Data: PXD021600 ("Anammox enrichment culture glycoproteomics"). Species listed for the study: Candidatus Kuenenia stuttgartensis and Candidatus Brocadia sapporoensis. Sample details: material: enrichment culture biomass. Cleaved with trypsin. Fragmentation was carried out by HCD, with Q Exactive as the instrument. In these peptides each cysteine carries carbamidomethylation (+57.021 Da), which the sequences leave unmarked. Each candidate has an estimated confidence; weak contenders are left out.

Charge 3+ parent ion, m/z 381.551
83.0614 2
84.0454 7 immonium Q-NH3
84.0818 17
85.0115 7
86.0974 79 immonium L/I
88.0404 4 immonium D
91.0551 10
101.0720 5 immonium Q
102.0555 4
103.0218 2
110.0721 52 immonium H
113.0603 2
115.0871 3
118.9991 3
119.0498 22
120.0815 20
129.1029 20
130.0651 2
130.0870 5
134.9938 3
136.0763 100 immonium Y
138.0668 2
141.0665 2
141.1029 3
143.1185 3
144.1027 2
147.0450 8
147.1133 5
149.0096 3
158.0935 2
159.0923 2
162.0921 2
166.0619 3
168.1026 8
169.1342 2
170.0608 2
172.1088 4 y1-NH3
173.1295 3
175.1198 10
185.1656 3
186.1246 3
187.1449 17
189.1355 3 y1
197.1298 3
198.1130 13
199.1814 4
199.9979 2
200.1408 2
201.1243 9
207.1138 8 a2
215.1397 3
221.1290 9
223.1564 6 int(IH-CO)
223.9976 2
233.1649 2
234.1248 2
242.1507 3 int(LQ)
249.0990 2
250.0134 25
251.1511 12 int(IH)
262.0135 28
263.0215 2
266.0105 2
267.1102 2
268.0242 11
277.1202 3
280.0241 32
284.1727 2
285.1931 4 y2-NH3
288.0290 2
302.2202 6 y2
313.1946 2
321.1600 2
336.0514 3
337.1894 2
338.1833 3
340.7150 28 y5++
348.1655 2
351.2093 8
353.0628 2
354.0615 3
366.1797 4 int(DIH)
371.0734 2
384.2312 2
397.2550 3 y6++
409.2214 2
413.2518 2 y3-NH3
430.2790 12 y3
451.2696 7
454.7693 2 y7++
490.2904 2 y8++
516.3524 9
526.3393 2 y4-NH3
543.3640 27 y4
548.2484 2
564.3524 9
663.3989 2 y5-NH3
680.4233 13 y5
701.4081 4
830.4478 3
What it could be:
1) YADIHLQLR(me) (confidence 85%)
Chemical formula: C52H83N15O14
Theoretical neutral mass: 1141.6244 Da
Intensity explained: 47%
Backbone bonds with an ion: 8 of 8
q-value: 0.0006